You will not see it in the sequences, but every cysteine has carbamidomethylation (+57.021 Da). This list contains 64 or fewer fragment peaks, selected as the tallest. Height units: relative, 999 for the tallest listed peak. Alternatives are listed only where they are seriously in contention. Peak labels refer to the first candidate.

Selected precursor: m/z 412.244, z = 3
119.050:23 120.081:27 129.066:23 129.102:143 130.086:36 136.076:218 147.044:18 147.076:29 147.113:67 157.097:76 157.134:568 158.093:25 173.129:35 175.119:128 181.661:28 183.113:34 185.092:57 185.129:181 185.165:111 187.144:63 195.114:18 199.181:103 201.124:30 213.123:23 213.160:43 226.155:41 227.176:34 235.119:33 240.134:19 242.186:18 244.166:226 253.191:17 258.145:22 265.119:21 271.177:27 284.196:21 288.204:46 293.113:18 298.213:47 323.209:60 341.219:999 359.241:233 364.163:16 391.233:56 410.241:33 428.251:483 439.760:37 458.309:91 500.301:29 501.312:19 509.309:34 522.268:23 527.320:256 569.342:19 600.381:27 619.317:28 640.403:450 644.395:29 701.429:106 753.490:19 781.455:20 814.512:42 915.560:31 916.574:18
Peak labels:
147.11: y1 +K
501.31: y4 +RPT
600.38: y5 +V
701.43: y6 +T
814.51: y7 +L
915.56: y8 +T
129.10: y1-H2O
130.09: y1-NH3
527.32: y10-H2O++
136.08: imm. Y
Call: YGVTLTVRPTK
Confidence in the match: fairly confident, 85%
Could also be: YGVTLTVRTPK (doubtful, 5%)
The order of two neighbouring residues is in doubt.
Mods: none | Molecular formula: C56H95N15O16 | Intensity explained: 16% | Bonds covered: 6 of 10 | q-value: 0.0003 | Taxon: Mycobacterium tuberculosis
Likely co-fragmented peptide: ALIVSPPK (2+, m/z 412.77): b2 185.13, y2 244.17, b3 298.21, y3 341.22, y4 428.25, y6 640.40

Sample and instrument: The material is from Mycobacterium tuberculosis H37Rv. The digesting enzyme was trypsin. Spectra were acquired on Orbitrap Eclipse.